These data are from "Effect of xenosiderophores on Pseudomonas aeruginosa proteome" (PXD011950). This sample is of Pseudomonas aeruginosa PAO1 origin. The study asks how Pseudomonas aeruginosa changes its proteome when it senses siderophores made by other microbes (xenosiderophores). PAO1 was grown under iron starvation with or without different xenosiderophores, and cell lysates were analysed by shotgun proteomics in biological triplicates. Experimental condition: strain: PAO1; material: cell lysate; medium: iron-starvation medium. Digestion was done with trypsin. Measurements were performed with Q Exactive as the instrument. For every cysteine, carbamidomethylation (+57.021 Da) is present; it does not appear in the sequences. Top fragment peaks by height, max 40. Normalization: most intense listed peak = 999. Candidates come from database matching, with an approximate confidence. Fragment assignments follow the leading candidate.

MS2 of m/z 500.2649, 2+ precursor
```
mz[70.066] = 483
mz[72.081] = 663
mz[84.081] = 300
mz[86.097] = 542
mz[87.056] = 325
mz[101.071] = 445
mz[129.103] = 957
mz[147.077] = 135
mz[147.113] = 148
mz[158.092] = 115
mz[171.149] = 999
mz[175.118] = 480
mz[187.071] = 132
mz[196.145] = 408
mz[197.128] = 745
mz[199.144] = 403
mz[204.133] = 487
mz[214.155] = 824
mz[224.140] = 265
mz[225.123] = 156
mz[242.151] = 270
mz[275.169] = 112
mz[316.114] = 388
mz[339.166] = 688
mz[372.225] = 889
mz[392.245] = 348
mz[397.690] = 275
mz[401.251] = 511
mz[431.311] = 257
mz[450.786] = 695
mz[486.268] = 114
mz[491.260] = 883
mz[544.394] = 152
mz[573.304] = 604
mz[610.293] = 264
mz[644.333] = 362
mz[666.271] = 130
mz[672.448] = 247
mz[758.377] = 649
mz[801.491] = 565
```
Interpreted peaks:
  70.066 Imm-P
  84.081 Imm-K-NH3
  86.097 Imm-L/I
  87.056 Imm-N
  101.071 a1
  129.103 y1-H2O
  147.113 y1
  204.133 y2
  214.155 a2
  224.140 b2-H2O
  225.123 b2-NH3
  242.151 b2
  275.169 y3
  339.166 b3-NH3
  372.225 y4
  486.268 y5
  491.260 p-H2O^2
  573.304 y6
  610.293 b6-H2O
  644.333 y7
  758.377 y8
Call: QLNASNPAGK - almost certain, 99%
Mods: none
Formula: C41H70N14O15
Bonds covered: 8 of 9
From protein: GST N-terminal domain-containing protein (PA0467, Q9I651)
Residues: 47-56
Taxon: Pseudomonas aeruginosa
Order not fixed by the main ion series: Q1-L2